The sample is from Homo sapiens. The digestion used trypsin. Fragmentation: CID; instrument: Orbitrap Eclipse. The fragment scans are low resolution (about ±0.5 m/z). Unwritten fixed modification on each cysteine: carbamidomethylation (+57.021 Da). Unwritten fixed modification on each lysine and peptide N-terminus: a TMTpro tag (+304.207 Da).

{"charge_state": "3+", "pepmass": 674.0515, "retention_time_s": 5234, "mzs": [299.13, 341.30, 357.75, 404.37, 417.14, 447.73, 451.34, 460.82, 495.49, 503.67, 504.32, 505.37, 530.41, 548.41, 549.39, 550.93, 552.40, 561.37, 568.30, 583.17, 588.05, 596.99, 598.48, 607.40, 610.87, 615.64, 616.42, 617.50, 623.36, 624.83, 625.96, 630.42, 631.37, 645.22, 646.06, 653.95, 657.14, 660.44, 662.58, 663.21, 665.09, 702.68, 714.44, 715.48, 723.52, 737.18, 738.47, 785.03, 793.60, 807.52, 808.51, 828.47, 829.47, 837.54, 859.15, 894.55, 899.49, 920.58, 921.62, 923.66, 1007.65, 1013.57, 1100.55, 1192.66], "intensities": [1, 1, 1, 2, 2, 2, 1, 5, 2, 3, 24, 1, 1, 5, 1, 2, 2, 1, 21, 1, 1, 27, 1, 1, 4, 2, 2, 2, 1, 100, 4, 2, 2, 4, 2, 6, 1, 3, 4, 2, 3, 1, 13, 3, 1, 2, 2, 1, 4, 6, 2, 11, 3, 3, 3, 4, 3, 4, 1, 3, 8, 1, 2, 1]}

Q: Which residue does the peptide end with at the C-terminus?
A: Arginine, written R.

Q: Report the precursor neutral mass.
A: (m/z − 1.00728) × 3 = 2019.133 Da.

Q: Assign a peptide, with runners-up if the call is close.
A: ELLFLSNANPSLLER, probability 0.99

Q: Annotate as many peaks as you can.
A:
b6++ 504.32
y10++ 550.93
b7-H2O++ 552.40
b8++ 596.99
b9++ 653.95
b3 660.44
y6 714.44
y6 M+1 715.48
b12-H2O++ 793.60
b4 807.52
b4 M+1 808.51
y7 828.47
y7 M+1 829.47
b13++ 859.15
y8 899.49
b5 920.58
b5 M+1 921.62
b14++ 923.66
b6 1007.65
y9 1013.57
y10 1100.55
b8 1192.66

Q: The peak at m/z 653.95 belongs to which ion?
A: m/z 653.95 is due to b9++, that is, the first 9 residues (ELLFLSNAN), charge 2+.

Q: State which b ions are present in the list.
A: b3, b4, b5, b6, b8, b9, b13 and b14.